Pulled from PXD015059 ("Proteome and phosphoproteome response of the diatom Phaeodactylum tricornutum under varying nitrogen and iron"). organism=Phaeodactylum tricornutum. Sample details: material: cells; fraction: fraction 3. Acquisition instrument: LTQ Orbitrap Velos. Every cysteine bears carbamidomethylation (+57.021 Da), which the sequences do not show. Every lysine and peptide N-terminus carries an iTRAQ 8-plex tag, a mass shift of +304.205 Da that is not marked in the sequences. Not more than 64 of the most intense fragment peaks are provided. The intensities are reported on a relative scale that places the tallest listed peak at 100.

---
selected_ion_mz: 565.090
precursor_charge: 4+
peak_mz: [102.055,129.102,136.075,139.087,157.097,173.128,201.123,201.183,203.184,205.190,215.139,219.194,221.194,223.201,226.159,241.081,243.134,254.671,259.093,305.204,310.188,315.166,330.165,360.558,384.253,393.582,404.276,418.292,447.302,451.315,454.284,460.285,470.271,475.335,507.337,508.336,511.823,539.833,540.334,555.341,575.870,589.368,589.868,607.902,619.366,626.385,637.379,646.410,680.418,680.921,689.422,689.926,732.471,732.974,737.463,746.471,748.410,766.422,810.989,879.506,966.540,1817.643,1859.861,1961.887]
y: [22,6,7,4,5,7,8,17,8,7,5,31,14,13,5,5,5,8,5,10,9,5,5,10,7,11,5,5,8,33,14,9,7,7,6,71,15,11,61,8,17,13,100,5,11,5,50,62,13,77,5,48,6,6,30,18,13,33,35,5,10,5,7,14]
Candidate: VGKEGVISLEEGK
How sure: confident
PTMs: only the fixed ones; Matched intensity: 72%; Bonds covered: 11 of 12; Observed mass: 2256.331 Da; Order taken from the database: G2-K3
Marked peaks: 589.868 b6++; 680.921 b8-H2O++; 508.336 y2; 646.410 b7++; 540.334 b5++; 637.379 y3; 689.926 b8++; 810.989 b10++; 451.315 y1; 766.422 y4; 737.463 b9-H2O++; 102.055 Imm-E; 746.471 b9++; 511.823 b4++; 748.410 y4-H2O; 619.366 y3-H2O; 966.540 y6; 310.188 y3-H2O++; 447.302 b3++; 254.671 y2++; 201.123 IS internal; 173.128 IS-CO internal; 129.102 GV-CO internal; 241.081 EE-H2O internal; 404.276 b1; 330.165 SLE internal; 226.159 y1++; 879.506 y5; 157.097 GV internal; 215.139 LE-CO internal; 243.134 LE internal; 259.093 EE internal